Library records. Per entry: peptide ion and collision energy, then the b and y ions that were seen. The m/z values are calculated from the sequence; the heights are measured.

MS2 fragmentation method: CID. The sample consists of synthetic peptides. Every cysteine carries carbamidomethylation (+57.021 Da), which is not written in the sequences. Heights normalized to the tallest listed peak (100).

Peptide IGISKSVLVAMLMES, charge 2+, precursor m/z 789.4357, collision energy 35
- 235.092 | 1 y2
- 284.197 | 1 b3
- 343.216 | 1 b7(2+)
- 366.133 | 11 y3
- 371.229 | 2 b4
- 449.292 | 1 b9(2+)
- 479.217 | 9 y4
- 484.811 | 4 b10(2+)
- 499.324 | 5 b5
- 550.331 | 19 b11(2+)
- 586.356 | 4 b6
- 604.325 | 1 y11(2+)
- 606.873 | 40 b12(2+)
- 610.258 | 18 y5
- 647.841 | 2 y12(2+)
- 672.393 | 18 b13(2+)
- 681.295 | 49 y6
- 685.424 | 18 b7
- 704.383 | 3 y13(2+)
- 732.894 | 3 y14(2+)
- 736.914 | 53 b14(2+)
- 780.363 | 33 y7
- 798.508 | 15 b8
- 893.447 | 11 y8
- 897.577 | 100 b9
- 968.614 | 39 b10
- 992.516 | 1 y9
- 1079.547 | 2 y10
- 1099.654 | 36 b11
- 1207.642 | 1 y11
- 1212.738 | 31 b12
- 1294.675 | 2 y12
- 1343.779 | 14 b13
- 1407.759 | 1 y13
- 1464.780 | 1 y14

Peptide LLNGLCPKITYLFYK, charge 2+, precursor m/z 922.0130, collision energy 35
- 310.176 | 9 y2
- 341.218 | 3 b3
- 398.240 | 7 b4
- 457.245 | 17 y3
- 474.265 | 1 y7(2+)
- 505.297 | 1 b9(2+)
- 511.324 | 6 b5
- 538.313 | 7 y8(2+)
- 570.329 | 11 y4
- 586.839 | 3 y9(2+)
- 666.855 | 15 y10(2+)
- 671.354 | 7 b6
- 723.397 | 8 y11(2+)
- 733.392 | 17 y5
- 751.907 | 29 y12(2+)
- 767.429 | 5 b13(2+)
- 768.407 | 3 b7
- 808.929 | 87 y13(2+)
- 834.440 | 23 y6
- 865.471 | 32 y14(2+)
- 896.502 | 18 b8
- 947.524 | 11 y7
- 1009.586 | 14 b9
- 1075.619 | 7 y8
- 1110.634 | 8 b10
- 1172.671 | 100 y9
- 1273.697 | 11 b11
- 1332.702 | 62 y10
- 1386.781 | 16 b12
- 1445.786 | 5 y11
- 1502.808 | 8 y12
- 1533.850 | 25 b13
- 1616.850 | 6 y13
- 1696.913 | 13 b14
- 1729.935 | 1 y14

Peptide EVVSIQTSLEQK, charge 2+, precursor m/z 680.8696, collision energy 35
- 229.118 | 8 b2
- 275.171 | 8 y2
- 328.187 | 9 b3
- 404.214 | 20 y3
- 415.219 | 4 b4
- 417.222 | 1 y7(2+)
- 473.764 | 3 y8(2+)
- 517.280 | 32 y9(2+)
- 517.298 | 32 y4
- 528.303 | 10 b5
- 566.814 | 47 y10(2+)
- 604.330 | 34 y5
- 616.348 | 1 y11(2+)
- 656.361 | 13 b6
- 705.378 | 55 y6
- 757.409 | 10 b7
- 833.436 | 100 y7
- 844.441 | 6 b8
- 946.520 | 18 y8
- 957.525 | 9 b9
- 1033.552 | 62 y9
- 1086.568 | 9 b10
- 1132.621 | 19 y10
- 1214.626 | 8 b11

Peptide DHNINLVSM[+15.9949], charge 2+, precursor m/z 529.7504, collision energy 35
- 166.053 | 9 y1
- 240.614 | 1 b4(2+)
- 253.085 | 66 y2
- 253.093 | 66 b2
- 297.635 | 1 b5(2+)
- 352.154 | 20 y3
- 354.177 | 1 b6(2+)
- 367.136 | 1 b3
- 403.711 | 1 b7(2+)
- 447.227 | 1 b8(2+)
- 465.238 | 6 y4
- 472.237 | 1 y8(2+)
- 480.220 | 6 b4
- 579.281 | 4 y5
- 594.263 | 7 b5
- 692.365 | 1 y6
- 707.347 | 25 b6
- 806.408 | 100 y7
- 806.416 | 100 b7
- 893.448 | 15 b8
- 943.467 | 1 y8

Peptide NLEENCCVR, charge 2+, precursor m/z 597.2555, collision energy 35
- 175.119 | 9 y1
- 228.134 | 27 b2
- 274.187 | 4 y2
- 357.177 | 23 b3
- 434.218 | 16 y3
- 483.692 | 13 y7(2+)
- 486.219 | 16 b4
- 540.234 | 17 y8(2+)
- 594.249 | 1 y4
- 708.292 | 37 y5
- 760.293 | 4 b6
- 837.334 | 64 y6
- 920.324 | 1 b7
- 966.377 | 100 y7
- 1019.392 | 13 b8

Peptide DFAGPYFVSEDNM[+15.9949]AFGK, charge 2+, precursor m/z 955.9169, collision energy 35
- 334.140 | 1 b3
- 351.203 | 7 y3
- 391.161 | 2 b4
- 422.240 | 5 y4
- 488.214 | 1 b5
- 507.713 | 2 y9(2+)
- 569.275 | 3 y5
- 630.782 | 1 y11(2+)
- 651.277 | 7 b6
- 683.318 | 12 y6
- 712.314 | 1 y12(2+)
- 760.840 | 37 y13(2+)
- 789.351 | 53 y14(2+)
- 798.345 | 41 y7
- 798.346 | 41 b7
- 824.869 | 42 y15(2+)
- 897.414 | 46 b8
- 898.403 | 20 y16(2+)
- 927.388 | 19 y8
- 984.446 | 6 b9
- 1014.420 | 100 y9
- 1113.488 | 52 y10
- 1113.489 | 52 b10
- 1228.516 | 6 b11
- 1260.557 | 26 y11
- 1342.559 | 2 b12
- 1423.620 | 2 y12
- 1489.594 | 4 b13
- 1520.673 | 10 y13
- 1560.631 | 7 b14
- 1577.694 | 7 y14
- 1648.731 | 1 y15
- 1707.700 | 14 b15
- 1764.721 | 1 b16

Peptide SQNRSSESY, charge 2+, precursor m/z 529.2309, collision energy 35
- 182.081 | 38 y1
- 216.098 | 17 b2
- 243.625 | 1 b4(2+)
- 269.113 | 67 y2
- 287.141 | 1 b5(2+)
- 330.141 | 2 b3
- 398.156 | 6 y3
- 438.694 | 96 b8(2+)
- 485.188 | 13 y4
- 486.242 | 25 b4
- 572.220 | 8 y5
- 573.274 | 17 b5
- 660.306 | 22 b6
- 728.321 | 4 y6
- 789.349 | 100 b7
- 842.364 | 47 y7
- 876.381 | 66 b8

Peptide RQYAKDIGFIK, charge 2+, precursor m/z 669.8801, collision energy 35
- 260.197 | 6 y2
- 285.167 | 2 b2
- 289.189 | 1 y5(2+)
- 324.185 | 1 b5(2+)
- 381.698 | 4 b6(2+)
- 407.265 | 3 y3
- 438.240 | 5 b7(2+)
- 446.269 | 2 y8(2+)
- 448.230 | 5 b3
- 464.287 | 7 y4
- 466.751 | 1 b8(2+)
- 519.267 | 12 b4
- 540.285 | 9 b9(2+)
- 577.371 | 68 y5
- 591.830 | 1 y10(2+)
- 596.827 | 20 b10(2+)
- 647.362 | 24 b5
- 692.398 | 6 y6
- 762.389 | 100 b6
- 820.493 | 2 y7
- 875.473 | 14 b7
- 891.530 | 2 y8
- 932.495 | 7 b8
- 1054.593 | 2 y9
- 1079.563 | 21 b9
- 1182.652 | 3 y10
- 1192.647 | 9 b10

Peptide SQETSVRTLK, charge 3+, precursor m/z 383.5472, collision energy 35
- 130.602 | 2 y2(2+)
- 147.113 | 3 y1
- 181.126 | 7 y3(2+)
- 216.098 | 26 b2
- 259.176 | 1 y4(2+)
- 260.197 | 1 y2
- 308.711 | 1 y5(2+)
- 345.140 | 5 b3
- 352.227 | 7 y6(2+)
- 361.245 | 2 y3
- 394.698 | 1 b7(2+)
- 402.751 | 18 y7(2+)
- 445.222 | 2 b8(2+)
- 446.188 | 3 b4
- 467.272 | 100 y8(2+)
- 501.764 | 6 b9(2+)
- 517.346 | 3 y4
- 531.301 | 7 y9(2+)
- 533.220 | 2 b5
- 616.414 | 1 y5
- 703.446 | 1 y6
- 788.390 | 1 b7
- 804.494 | 1 y7
- 889.437 | 1 b8

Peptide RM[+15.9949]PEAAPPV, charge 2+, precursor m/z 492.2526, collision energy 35
- 215.139 | 9 y2
- 301.142 | 1 b5(2+)
- 304.144 | 1 b2
- 312.192 | 100 y3
- 336.660 | 1 b6(2+)
- 383.229 | 4 y4
- 385.187 | 9 b7(2+)
- 401.197 | 1 b3
- 433.713 | 14 b8(2+)
- 454.266 | 1 y5
- 530.239 | 1 b4
- 583.309 | 1 y6
- 601.276 | 3 b5
- 672.313 | 98 b6
- 680.361 | 2 y7
- 769.366 | 6 b7
- 827.397 | 1 y8
- 866.419 | 1 b8

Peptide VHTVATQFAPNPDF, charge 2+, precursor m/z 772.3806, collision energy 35
- 237.135 | 1 b2
- 281.113 | 1 y2
- 338.182 | 1 b3
- 378.166 | 35 y3
- 437.251 | 1 b4
- 478.253 | 1 b9(2+)
- 492.209 | 3 y4
- 508.288 | 4 b5
- 583.801 | 3 b11(2+)
- 589.262 | 76 y5
- 609.336 | 6 b6
- 632.328 | 4 b12(2+)
- 660.299 | 31 y6
- 689.841 | 38 b13(2+)
- 722.846 | 1 y13(2+)
- 737.394 | 12 b7
- 807.367 | 7 y7
- 884.462 | 29 b8
- 935.426 | 6 y8
- 955.500 | 100 b9
- 1036.473 | 6 y9
- 1052.552 | 3 b10
- 1107.510 | 3 y10
- 1166.595 | 45 b11
- 1206.579 | 1 y11
- 1307.627 | 1 y12
- 1378.675 | 1 b13